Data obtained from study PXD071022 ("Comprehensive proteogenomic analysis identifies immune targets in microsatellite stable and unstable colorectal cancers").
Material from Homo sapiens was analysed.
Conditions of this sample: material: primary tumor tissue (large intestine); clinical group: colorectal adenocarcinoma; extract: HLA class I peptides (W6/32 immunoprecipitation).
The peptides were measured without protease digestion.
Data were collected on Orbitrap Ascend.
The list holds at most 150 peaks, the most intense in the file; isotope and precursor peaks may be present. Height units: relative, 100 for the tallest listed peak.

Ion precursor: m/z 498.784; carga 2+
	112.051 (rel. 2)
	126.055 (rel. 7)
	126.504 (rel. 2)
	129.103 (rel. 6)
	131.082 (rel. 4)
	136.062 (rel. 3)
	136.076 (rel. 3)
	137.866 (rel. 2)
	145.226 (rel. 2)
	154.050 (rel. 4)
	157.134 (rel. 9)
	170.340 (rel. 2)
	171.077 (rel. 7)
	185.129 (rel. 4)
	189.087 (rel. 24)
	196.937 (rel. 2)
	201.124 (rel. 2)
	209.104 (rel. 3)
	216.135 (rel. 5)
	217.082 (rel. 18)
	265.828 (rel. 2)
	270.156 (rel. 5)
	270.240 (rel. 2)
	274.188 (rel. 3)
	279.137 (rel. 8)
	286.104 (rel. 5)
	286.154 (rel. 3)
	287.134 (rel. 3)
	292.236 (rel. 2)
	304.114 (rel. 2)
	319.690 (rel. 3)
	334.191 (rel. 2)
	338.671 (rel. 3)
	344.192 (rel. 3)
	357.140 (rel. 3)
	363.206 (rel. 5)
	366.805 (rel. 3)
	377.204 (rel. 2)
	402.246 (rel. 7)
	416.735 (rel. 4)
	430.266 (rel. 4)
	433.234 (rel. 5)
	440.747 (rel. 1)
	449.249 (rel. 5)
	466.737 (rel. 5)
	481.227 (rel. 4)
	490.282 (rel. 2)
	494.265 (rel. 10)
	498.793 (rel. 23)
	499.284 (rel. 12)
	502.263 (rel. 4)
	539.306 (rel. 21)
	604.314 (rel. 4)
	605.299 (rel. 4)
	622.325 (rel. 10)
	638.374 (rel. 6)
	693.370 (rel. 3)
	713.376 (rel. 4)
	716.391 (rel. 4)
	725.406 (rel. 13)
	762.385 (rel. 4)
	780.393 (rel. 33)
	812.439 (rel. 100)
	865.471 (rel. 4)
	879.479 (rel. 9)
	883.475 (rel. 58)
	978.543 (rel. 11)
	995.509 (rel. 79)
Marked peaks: 274.188: y2 +RV; 402.246: y3 +Q; 539.306: y4 +H; 270.156: y4++; 638.374: y5 +V; 319.690: y5++; 725.406: y6 +S; 363.206: y6++; 812.439: y7 +S; 883.475: y8 +A; 185.129: b2 +IA; 879.479: b8; 865.471: y8-H2O; 433.234: y8-H2O++; 157.134: a2
Peptide call: IASSVHQRV
Certainty: confident, 99%
Molecular formula: C42H73N15O13
Monoisotopic mass: 995.5512 Da
Share of listed intensity explained: 41%
Bonds covered: 8 of 8
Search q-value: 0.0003
Protein: WD repeat-containing protein 89 (WDR89, Q96FK6)
Observed mass: 995.553 Da
Probably co-isolated: SESAQSKM[Oxidation]L, 2+, precursor 498.74. Ions: 217.082: b2; 279.137: y2; 304.114: b3; 494.265: y4; 622.325: y5; 780.393: y7